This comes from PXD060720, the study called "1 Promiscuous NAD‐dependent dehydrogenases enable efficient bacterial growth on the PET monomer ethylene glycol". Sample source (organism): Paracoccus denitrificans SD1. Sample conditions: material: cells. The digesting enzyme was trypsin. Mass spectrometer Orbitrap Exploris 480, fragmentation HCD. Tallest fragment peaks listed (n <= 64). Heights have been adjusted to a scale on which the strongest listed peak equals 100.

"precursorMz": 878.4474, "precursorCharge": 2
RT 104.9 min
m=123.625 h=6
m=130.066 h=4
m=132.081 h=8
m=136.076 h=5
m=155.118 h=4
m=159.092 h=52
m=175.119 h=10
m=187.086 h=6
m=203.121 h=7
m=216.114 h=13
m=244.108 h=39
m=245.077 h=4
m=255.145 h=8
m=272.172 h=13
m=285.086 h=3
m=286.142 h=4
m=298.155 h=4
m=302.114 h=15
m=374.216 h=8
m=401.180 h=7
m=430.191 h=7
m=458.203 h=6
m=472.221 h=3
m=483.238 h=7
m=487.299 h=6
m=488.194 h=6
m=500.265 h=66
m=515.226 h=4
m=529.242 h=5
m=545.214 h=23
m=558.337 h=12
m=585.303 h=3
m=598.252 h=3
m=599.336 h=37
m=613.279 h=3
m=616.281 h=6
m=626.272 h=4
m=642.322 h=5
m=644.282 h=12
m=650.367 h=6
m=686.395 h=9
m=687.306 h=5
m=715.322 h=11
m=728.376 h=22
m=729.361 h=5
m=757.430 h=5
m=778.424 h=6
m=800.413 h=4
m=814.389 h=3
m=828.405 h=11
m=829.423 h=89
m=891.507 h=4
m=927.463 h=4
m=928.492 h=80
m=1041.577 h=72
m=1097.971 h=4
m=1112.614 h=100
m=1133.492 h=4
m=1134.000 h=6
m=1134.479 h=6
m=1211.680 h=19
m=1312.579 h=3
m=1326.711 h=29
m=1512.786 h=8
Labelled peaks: y1 +R (175.119) | y2 +P (272.172) | y4 +PM (500.265) | y5 +V (599.336) | y6 +E (728.376) | y7 +T (829.423) | y8 +V (928.492) | y9 +L (1041.577) | y10 +A (1112.614) | y11 +V (1211.680) | y12 +D (1326.711) | y13 +W (1512.786) | b2 +GW (244.108) | b3 +W (430.191) | b4 +D (545.214) | b5 +V (644.282) | b6 +A (715.322) | b7 +L (828.405) | y2-NH3 (255.145) | y4-NH3 (483.238) | b5-H2O (626.272) | a2 (216.114) | a7 (800.413) | int DVA (286.142) | int WD (302.114) | int WDV (401.180) | int WDVA (472.221) | int WWD (488.194) | Imm-W (159.092)
First choice: GWWDVALVTEVPMPR - 0.99
Molecular formula: C82H122N20O21S; Error: -0.7 ppm; Explained intensity: 81%; Backbone bonds with an ion: 12 of 14; Source protein: Lipoprotein (Pden_4100, A1B9H2); Position in protein: 87-101; Organism: Paracoccus denitrificans; Precursor neutral mass: 1754.880 Da
Probable co-eluting peptide: VMGAEEGHAWGFWNALHDADALEDEAQALAQR [z=4] - y3 (374.216) | y4 (487.299) | y5 (558.337) | y6 (686.395) | y7 (757.430)